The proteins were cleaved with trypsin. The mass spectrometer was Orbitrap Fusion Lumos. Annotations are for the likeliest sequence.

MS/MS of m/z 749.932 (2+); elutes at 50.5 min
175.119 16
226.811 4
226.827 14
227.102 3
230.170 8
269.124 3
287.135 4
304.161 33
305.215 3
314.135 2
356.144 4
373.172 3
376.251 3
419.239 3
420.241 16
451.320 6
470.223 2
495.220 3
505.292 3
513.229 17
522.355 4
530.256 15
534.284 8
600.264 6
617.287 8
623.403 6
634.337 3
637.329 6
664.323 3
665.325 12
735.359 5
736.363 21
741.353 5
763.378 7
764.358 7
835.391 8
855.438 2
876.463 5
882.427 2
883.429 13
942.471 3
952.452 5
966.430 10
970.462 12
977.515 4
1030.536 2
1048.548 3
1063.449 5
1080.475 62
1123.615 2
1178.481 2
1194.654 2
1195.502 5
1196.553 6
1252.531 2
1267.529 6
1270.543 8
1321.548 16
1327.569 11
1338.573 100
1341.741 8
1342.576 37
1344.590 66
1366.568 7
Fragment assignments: {"451.320": "y1", "522.355": "y2", "623.403": "y3", "1123.615": "y7", "376.251": "b1", "505.292": "b2", "634.337": "b3", "763.378": "b4", "876.463": "b5", "977.515": "b6", "1048.548": "b7", "1030.536": "b7-18", "305.215": "tag ion"}
Best hit: [+304.2071]-AEEELTAK[+304.2071] (fairly confident)
PTMs: a TMTpro tag on the N-terminus and a TMTpro tag on K8
Bonds covered: 7 of 7
Likely also present: [+304.2071]-DNMAFSPEER (2+), giving y1 175.119, y2 304.161, y4 530.256, b2 534.284, y5 617.287, b3 665.325, b4 736.363, y6 764.358, y7 835.391, b5 883.429, y8 966.430, b6 970.462, y9 1080.475, b8 1196.553